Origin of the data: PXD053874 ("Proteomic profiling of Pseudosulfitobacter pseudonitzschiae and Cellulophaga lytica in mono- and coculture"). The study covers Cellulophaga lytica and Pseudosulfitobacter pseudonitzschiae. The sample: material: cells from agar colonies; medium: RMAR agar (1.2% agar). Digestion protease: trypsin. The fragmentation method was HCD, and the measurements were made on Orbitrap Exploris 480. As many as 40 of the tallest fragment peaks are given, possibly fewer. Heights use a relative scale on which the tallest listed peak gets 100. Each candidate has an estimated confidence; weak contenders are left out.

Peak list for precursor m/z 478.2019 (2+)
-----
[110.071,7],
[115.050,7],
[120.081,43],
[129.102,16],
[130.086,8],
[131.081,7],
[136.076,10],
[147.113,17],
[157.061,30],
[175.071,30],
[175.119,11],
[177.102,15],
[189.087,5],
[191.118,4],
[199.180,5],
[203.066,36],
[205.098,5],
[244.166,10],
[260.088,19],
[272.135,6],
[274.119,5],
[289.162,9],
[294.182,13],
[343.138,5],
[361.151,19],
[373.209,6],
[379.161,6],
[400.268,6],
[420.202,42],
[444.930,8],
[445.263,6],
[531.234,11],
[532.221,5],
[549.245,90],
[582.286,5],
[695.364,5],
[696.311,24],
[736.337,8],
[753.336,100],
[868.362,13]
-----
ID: SDGFEMNR - near certain, 99%
Modifications: none; Theoretical neutral mass: 954.3865 Da; Error: +2.8 ppm; Backbone bonds with an ion: 7 of 7; Protein match: Cytochrome c class I (Celly_1057, F0RET1); Residues: 26-33; Precursor neutral mass: 954.389 Da; Order taken from the database: none
Fragment assignments:
y6: 753.336
y4: 549.245
immonium F: 120.081
y3: 420.202
b2: 203.066
a2: 175.071
y5: 696.311
b3: 260.088
internal-GF-CO: 177.102
y7: 868.362
y1: 175.119
y4-H2O: 531.234
y2: 289.162
y2-NH3: 272.135
internal-GF: 205.098
y4-NH3: 532.221